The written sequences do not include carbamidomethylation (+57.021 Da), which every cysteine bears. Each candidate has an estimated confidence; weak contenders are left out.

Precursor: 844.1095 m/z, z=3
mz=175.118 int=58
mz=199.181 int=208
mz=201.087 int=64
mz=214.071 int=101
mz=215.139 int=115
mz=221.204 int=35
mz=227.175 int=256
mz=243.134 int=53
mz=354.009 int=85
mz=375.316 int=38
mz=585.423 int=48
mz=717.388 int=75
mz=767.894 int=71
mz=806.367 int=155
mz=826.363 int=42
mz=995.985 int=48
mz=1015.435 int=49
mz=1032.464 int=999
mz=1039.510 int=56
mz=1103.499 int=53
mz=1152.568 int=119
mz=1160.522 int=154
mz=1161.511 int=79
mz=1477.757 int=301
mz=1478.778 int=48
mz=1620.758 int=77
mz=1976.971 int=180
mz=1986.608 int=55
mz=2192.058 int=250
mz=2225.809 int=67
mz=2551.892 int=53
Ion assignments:
806.367	y7
1032.464	y9
1103.499	y10
1160.522	y11
1620.758	y15
227.175	b2
1015.435	y9-NH3
199.181	a2
Peptide call: ILINTGGLKPSYLGAPESDRVSQD
ID confidence: 0.90
Other contenders: none found
Modified residues: none
Molecular formula: C110H180N30O38
Intensity explained: 49%
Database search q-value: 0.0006
From protein: Glycosyl hydrolase family 67 N-terminus (SAMN05444388_11734, A0A1M5VFU3)
Protein's organism: Flavobacterium johnsoniae
Stretches of unproven order: I3-K9, P10-L13, P16-E17, S18-D24

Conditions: Sample: Flavobacterium johnsoniae. Sample conditions: strain: CJ1827 (streptomycin-resistant derivative of ATCC 17061); material: cell lysate; medium: Casitone Yeast Extract (CYE); extract: anti-GFP co-immunoprecipitation after DSSO cross-linking. Peptides were produced with trypsin as the protease. Acquired on Q Exactive Plus. The peak lists were processed by MaxQuant, which moves fragments of known charge to their 1+ m/z.